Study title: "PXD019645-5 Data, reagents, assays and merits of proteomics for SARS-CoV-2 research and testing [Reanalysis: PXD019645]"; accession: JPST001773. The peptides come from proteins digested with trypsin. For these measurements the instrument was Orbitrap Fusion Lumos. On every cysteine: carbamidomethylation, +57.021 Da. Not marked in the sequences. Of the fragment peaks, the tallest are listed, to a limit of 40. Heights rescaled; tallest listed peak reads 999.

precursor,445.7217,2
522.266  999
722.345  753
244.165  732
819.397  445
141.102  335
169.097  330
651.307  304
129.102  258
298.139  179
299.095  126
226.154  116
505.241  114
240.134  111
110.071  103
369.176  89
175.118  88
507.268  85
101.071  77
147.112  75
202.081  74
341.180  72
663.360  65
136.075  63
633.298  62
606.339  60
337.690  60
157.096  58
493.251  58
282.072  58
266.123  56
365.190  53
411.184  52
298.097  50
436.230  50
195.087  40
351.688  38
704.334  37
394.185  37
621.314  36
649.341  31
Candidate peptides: {"APAEPSYR": "confident, 99%"}
Modified residues: none
Molecular formula: C39H59N11O13
Bond coverage: 5 of 7
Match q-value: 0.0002
Fragment matches:
136.075: imm Y
141.102: a2
169.097: b2
175.118: y1
240.134: b3
298.139: int. PAE
341.180: a4
369.176: b4
505.241: y4-NH3
522.266: y4
633.298: y5-H2O
651.307: y5
704.334: y6-H2O
722.345: y6
819.397: y7